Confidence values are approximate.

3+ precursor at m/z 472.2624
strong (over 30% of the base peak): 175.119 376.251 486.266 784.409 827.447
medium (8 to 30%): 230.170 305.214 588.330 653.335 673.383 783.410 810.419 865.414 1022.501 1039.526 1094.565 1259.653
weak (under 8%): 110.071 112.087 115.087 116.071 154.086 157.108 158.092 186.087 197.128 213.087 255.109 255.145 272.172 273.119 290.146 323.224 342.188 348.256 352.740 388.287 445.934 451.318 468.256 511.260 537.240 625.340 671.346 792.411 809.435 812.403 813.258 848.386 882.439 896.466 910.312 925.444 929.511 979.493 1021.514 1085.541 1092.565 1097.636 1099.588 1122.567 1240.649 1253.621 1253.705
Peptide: [TMTpro]-APN[Deamidated]GQRPVDR
Confidence: 99%
Monoisotopic mass: 1413.7649 Da
Precursor error: +0.3 ppm
Backbone bonds with an ion: 5 of 9
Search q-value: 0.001
Source protein: Lysophosphatidic acid phosphatase type 6 (Acp6, Q8BP40)
Residues: 29-38
Species: Mus musculus
Precursor neutral mass: 1413.765 Da
Annotation:
  112.087 immonium R-NH3
  157.108 y1-H2O
  158.092 y1-NH3
  175.119 y1
  186.087 internal GQ
  197.128 internal PV
  213.087 internal PN[Deamidated]
  273.119 y2-NH3
  290.146 y2
  305.214 tag ion
  342.188 internal GQR
  348.256 a1
  376.251 b1
  468.256 y4-H2O
  486.266 y4
  511.260 y9-H2O(2+)
  588.330 b3
  625.340 y5-NH3
  809.435 y7-H2O
  810.419 y7-NH3
  827.447 y7
  925.444 y8-NH3
  929.511 b6
  1021.514 y9-H2O
  1022.501 y9-NH3
  1039.526 y9
  1240.649 b9

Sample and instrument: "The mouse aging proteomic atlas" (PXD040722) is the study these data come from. The sample was obtained from Mus musculus. The sample: strain: C57BL/6J; genotype: wild type; mixed in run: ages 6, 15, 24 and 30 months. Peptides were produced with trypsin as the protease. MS instrument: Orbitrap Fusion Lumos.